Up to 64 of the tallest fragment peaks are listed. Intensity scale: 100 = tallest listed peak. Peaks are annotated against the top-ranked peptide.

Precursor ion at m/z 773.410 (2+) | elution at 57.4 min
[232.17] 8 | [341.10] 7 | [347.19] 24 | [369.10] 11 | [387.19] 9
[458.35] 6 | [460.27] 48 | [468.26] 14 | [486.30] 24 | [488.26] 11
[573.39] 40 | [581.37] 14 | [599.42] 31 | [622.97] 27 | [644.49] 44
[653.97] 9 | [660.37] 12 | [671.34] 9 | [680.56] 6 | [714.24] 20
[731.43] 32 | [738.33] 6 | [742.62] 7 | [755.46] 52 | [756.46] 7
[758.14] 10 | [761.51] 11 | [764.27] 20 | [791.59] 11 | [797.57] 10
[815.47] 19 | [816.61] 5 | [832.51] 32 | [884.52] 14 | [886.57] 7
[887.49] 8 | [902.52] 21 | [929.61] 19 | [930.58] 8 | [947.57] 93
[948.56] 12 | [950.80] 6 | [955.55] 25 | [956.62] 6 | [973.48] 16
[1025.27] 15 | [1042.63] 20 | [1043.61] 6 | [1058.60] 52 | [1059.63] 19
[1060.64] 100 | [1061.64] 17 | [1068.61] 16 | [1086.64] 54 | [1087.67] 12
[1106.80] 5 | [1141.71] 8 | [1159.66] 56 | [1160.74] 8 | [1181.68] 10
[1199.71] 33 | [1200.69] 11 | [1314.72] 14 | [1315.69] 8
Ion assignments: y_2 232.17, y_3 347.19, y_4 460.27, y_5 573.39, y_6 644.49, y_7 731.43, y_8 832.51, y_9 947.57, y_10 1060.64, y_11 1159.66, y_13(2+) 680.56, b_4 387.19, b_5 486.30, b_6 599.42, b_8 815.47, b_9 902.52, b_10 973.48, b_11 1086.64, b_12 1199.71, b_13 1314.72, y_10-H2O 1042.63, y_11-H2O 1141.71, b_5-H2O 468.26, b_6-H2O 581.37, b_9-H2O 884.52, b_10-H2O 955.55, b_11-H2O 1068.61, b_12-H2O 1181.68, a_5 458.35, parent-H2O(2+) 764.27, b_8+i 816.61, y_9+i 948.56, b_10-H2O+i 956.62, y_10+i 1061.64, b_11+i 1087.67, y_11+i 1160.74, b_12+i 1200.69, b_13+i 1315.69
Top candidate: ADTVVLDTSAIIDGR
Estimated probability: 99%
Next best: nothing close
Elemental formula: C65H112N18O25
Bond coverage: 11 of 14
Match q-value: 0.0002
Measured neutral mass: 1544.805 Da

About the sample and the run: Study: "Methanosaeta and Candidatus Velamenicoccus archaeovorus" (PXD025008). Experimental condition: run type: fraction series; organism: Methanosaeta and Candidatus Velamenicoccus archaeovorus (enrichment culture); material: cells; medium: methanogenic medium with limonene as carbon source; extract: 10 000 S pellet (10kS cells); fraction: gel slice 02. The proteins underwent trypsin digestion. The mass spectrometer used was LTQ Orbitrap Velos, with CID as the fragmentation method. Fragments were measured at unit resolution, so match them within 0.5 m/z.